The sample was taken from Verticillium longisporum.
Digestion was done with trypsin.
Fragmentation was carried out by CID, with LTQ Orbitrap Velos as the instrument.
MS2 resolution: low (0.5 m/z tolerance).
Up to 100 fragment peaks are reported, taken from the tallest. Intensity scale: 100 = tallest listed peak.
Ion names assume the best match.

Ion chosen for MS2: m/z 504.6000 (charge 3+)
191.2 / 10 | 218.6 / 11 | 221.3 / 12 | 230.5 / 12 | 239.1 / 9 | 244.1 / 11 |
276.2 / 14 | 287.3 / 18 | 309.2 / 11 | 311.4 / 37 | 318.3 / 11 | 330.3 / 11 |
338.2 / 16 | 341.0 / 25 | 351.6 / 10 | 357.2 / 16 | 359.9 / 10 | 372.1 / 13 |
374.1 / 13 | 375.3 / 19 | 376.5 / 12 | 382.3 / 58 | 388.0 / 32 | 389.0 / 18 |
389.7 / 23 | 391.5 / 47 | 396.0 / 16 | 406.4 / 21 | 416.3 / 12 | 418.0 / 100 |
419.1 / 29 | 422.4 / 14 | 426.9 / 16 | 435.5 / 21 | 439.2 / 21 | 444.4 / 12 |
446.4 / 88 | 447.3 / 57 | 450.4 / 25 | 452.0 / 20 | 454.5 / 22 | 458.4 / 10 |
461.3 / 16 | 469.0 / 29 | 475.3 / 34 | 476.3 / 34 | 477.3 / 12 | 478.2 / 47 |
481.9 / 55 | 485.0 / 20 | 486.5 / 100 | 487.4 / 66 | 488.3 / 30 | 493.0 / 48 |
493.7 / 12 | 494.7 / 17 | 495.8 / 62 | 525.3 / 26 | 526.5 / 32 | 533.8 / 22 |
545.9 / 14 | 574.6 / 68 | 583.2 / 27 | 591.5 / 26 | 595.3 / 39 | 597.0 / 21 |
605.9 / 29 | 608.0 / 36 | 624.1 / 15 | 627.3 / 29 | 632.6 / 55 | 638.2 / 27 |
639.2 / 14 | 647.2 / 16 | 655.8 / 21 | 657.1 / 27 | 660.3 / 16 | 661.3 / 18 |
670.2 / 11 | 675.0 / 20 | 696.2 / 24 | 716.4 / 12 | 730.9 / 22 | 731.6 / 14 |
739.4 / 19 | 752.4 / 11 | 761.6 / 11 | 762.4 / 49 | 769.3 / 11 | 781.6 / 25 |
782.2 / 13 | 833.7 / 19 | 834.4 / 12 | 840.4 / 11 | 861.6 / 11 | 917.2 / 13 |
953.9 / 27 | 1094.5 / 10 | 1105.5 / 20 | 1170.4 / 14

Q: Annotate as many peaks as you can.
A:
  439.2 y(3) +YTR
  526.5 y(4) +S
  391.5 y(7)²⁺ +PSA
  426.9 y(8)²⁺ +A
  533.8 y(10)²⁺ +IT
  583.2 y(11)²⁺ +V
  647.2 y(13)²⁺ +GA
  446.4 b(5)
  458.4 b(10)²⁺
  276.2 y(2) or b(3)
  660.3 b(7) or b(14)-H2O²⁺

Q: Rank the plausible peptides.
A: AFGAVITAPSASYTR
ID confidence: confident

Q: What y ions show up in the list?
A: y3, y4, y7, y8, y10, y11 and y13.

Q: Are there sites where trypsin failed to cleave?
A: Zero missed sites.

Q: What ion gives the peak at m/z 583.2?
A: The peak at m/z 583.2 is assigned to y(11)²⁺, which represents the last 11 residues (VITAPSASYTR), charge 2+.

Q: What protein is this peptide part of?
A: Neutral ceramidase (BN1723_012101, A0A0G4LEG4), residues 848 to 862 (not unique: other genes encoding it, 2).